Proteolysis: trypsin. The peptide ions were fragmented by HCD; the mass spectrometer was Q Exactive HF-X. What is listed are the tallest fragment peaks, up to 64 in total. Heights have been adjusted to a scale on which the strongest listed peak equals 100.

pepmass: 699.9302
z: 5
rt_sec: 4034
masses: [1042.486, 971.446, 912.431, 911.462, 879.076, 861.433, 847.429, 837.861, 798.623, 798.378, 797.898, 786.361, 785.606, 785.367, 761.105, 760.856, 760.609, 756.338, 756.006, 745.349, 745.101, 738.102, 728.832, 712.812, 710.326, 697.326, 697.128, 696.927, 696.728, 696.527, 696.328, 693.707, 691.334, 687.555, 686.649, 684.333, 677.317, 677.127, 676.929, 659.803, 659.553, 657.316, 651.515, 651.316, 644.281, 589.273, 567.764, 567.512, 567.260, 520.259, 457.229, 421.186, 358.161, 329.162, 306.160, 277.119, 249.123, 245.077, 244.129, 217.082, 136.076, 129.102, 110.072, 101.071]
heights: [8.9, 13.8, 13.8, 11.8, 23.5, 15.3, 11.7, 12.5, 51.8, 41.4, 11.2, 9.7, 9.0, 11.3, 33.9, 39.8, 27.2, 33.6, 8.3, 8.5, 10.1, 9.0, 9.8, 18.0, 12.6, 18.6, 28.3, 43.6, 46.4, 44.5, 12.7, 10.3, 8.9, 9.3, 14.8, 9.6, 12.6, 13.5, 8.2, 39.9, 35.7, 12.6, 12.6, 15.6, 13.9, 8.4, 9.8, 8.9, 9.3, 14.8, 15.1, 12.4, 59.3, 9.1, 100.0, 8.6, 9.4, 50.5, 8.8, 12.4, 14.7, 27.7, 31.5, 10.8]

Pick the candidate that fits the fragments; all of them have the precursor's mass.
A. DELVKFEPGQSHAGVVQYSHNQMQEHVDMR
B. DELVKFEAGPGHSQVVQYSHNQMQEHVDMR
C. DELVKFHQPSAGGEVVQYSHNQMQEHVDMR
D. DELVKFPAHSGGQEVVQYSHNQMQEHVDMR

Final answer: A, DELVKFEPGQSHAGVVQYSHNQMQEHVDMR. Matches among the b and y ions: 23 for A, 21 for B, 17 for C and 17 for D.

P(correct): 99%
Identified fragments: Q immonium (101.07) | H immonium (110.07) | Y immonium (136.08) | a2 (217.08) | b2 (245.08) | internal FE-CO (249.12) | internal FE (277.12) | y2 (306.16) | y5^2+ (329.16) | b3 (358.16) | y3 (421.19) | b4 (457.23) | y4 (520.26) | y10^2+ (644.28) | y5 (657.32) | b12^2+ (684.33) | y17^3+ (686.65) | b19^3+ (691.33) | precursor-H2O^5+ (696.33) | precursor-NH3^5+ (696.53) | precursor-NH3^5+ isotope (696.73) | precursor-NH3^5+ 2nd isotope (696.93) | precursor-NH3^5+ 3rd isotope (697.13) | y18^3+ (710.33) | y11^2+ (712.81) | y19^3+ (756.01) | y12^2+ (756.34) | y6 (786.36) | b15^2+ (797.90) | y13^2+ (837.86) | b16^2+ (847.43) | b7 (861.43) | y23^3+ (879.08) | b17^2+ (911.46)